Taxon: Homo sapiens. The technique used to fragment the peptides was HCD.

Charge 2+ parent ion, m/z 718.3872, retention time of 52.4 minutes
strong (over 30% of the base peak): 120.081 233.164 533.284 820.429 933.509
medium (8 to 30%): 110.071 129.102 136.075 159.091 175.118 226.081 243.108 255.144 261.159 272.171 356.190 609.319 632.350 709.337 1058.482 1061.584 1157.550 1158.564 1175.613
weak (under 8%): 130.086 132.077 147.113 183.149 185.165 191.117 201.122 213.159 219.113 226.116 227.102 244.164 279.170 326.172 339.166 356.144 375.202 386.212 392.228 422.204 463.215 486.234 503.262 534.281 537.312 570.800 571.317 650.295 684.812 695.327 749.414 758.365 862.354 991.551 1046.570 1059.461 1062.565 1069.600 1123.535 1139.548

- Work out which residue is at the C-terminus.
  Arginine [R].

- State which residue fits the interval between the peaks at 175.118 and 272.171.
  They sit 97.053 apart, and that matches proline (P) (residue mass 97.053).

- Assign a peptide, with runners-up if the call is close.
  FLNQLTSVFNPR (prob. 99%)

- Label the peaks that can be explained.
  y1 +R at 175.118; y2 +P at 272.171; y3 +N at 386.212; y4 +F at 533.284; y5 +V at 632.350; y7 +TS at 820.429; y8 +L at 933.509; y10 +NQ at 1175.613; b2 +FL at 261.159; b3 +N at 375.202; b4 +Q at 503.262; y2-NH3 at 255.144; b4-NH3 at 486.234; a2 at 233.164; int. NQ at 243.108; int. LNQ at 356.190; imm(F) at 120.081

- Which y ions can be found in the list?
  y1, y2, y3, y4, y5, y7, y8 and y10.

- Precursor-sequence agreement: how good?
  Theoretical m/z = 718.3883, thus error = -1.5 ppm.

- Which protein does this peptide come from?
  E3 ubiquitin-protein ligase UBR4 (UBR4, Q5T4S7), residues 193 to 204.

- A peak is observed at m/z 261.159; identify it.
  Peak m/z 261.159 -> b2: the first 2 residues (FL), charge 1+.